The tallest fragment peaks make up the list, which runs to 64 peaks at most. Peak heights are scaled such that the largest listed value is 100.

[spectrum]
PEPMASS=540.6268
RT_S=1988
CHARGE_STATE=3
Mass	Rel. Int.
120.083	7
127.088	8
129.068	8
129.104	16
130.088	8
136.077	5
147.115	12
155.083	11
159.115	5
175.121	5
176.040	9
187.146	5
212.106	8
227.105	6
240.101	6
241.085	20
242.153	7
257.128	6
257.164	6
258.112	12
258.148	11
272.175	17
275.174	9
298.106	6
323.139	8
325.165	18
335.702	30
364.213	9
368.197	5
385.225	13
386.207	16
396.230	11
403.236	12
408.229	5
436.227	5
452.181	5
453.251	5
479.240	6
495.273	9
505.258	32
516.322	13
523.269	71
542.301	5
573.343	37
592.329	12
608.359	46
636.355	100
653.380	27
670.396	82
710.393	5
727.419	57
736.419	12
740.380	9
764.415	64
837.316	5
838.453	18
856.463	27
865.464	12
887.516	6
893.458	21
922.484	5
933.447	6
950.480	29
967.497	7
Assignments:
y1 +K 147.115
y2 +Q 275.174
y3 +Q 403.236
y4 +L 516.322
y5 +G 573.343
y6 +P 670.396
y6(2+) 335.702
y7 +G 727.419
y7(2+) 364.213
y8 +E 856.463
b3 +[-17.0265]-QGR 325.165
b5 +PT 523.269
b6 +L 636.355
b7 +Q 764.415
b8 +E 893.458
b9 +G 950.480
y1-H2O 129.104
y1-NH3 130.088
y2-H2O 257.164
y2-NH3 258.148
y3-H2O 385.225
y3-NH3 386.207
y7-NH3 710.393
y8-H2O 838.453
y9-NH3 967.497
b5-H2O 505.258
b9-NH3 933.447
a5 495.273
a6 608.359
a7 736.419
a8 865.464
a9 922.484
internal GP-CO 127.088
internal GP 155.083
internal GPG 212.106
internal QE-H2O 240.101
internal LQ 242.153
internal QQ 257.128
internal QE 258.112
internal PGLQ 396.230
Best match: [-17.0265]-QGRPTLQEGPGLQQK (0.99)
Molecular formula: C69H114N22O23 | Error: +9.8 ppm | Cleavages seen: 11 of 14 | From protein: TBC1 domain family member 22A (TBC1D22A, Q8WUA7) | Order not fixed by the main ion series: Q1-R3, P4-T5

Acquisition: Source organism: Homo sapiens. Proteins were subjected to digestion with trypsin. Fragmentation = HCD.